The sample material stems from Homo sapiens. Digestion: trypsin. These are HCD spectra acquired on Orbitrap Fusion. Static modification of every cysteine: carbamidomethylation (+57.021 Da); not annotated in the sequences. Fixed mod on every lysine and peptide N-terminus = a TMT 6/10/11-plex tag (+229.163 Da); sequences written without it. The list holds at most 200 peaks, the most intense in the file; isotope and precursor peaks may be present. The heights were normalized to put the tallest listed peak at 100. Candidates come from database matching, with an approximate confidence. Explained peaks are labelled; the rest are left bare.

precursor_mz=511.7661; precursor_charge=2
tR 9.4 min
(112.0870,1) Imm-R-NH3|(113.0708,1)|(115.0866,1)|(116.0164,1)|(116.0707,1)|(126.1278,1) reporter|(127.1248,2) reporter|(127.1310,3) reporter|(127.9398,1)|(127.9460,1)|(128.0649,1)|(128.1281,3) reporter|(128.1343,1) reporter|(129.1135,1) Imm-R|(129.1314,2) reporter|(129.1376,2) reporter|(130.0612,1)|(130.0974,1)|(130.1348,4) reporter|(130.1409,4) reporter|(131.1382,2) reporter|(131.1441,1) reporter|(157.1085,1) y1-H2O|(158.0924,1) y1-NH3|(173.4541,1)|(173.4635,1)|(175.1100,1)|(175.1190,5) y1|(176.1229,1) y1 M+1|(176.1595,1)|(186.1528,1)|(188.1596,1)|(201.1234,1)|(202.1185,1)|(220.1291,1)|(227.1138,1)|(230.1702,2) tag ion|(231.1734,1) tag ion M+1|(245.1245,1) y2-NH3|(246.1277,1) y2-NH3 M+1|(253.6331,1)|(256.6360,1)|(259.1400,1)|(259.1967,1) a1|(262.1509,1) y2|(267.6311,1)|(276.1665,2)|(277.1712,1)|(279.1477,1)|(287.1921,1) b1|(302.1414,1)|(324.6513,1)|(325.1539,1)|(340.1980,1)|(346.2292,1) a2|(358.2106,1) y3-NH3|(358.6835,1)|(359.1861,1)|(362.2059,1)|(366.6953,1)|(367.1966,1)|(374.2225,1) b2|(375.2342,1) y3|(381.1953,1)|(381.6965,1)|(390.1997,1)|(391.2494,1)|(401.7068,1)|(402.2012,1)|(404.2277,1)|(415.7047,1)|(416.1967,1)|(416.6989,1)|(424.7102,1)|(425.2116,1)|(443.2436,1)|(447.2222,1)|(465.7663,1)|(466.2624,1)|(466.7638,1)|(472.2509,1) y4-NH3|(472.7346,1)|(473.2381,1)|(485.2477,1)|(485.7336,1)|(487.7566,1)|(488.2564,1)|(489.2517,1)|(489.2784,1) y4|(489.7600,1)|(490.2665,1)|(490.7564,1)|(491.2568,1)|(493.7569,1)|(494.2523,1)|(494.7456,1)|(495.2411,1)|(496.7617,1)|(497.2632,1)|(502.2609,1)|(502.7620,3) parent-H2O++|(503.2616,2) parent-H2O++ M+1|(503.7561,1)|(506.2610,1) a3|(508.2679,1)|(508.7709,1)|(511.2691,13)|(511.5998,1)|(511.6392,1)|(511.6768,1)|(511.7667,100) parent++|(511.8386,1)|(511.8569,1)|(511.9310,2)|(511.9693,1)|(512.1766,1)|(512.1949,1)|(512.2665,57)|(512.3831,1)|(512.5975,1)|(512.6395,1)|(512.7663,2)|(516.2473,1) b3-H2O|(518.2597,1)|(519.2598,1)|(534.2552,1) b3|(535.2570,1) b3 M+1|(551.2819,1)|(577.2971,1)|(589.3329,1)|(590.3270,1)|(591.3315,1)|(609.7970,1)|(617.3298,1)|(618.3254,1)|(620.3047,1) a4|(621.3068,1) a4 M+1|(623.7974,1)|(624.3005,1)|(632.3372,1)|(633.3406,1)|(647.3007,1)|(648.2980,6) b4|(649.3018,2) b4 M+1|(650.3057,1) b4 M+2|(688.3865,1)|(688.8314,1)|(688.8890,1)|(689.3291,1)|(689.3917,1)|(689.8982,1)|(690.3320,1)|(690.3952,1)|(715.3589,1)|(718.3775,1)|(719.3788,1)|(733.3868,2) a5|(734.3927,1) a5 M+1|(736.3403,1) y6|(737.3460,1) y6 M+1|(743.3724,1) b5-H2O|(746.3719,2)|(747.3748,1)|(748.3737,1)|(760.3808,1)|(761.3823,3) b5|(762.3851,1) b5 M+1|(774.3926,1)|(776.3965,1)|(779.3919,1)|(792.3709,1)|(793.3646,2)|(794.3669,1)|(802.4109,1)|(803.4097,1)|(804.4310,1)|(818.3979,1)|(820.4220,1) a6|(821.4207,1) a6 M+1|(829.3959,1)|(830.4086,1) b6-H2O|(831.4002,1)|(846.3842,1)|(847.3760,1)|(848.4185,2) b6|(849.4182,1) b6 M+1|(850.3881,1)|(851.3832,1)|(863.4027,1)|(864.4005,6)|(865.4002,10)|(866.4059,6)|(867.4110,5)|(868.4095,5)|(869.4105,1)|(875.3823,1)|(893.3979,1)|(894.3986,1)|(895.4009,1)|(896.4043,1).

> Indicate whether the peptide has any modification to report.
None.

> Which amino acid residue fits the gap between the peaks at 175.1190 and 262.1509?
For a gap of 87.0319, the match is serine (S), with residue mass 87.0320.

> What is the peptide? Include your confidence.
GSCNLSR [0.99]
Probably co-isolated: CGAVETR (2+), giving y2 276.1665, b2 447.2222, b3 518.2597, b4 617.3298, y6 632.3372, b5 746.3719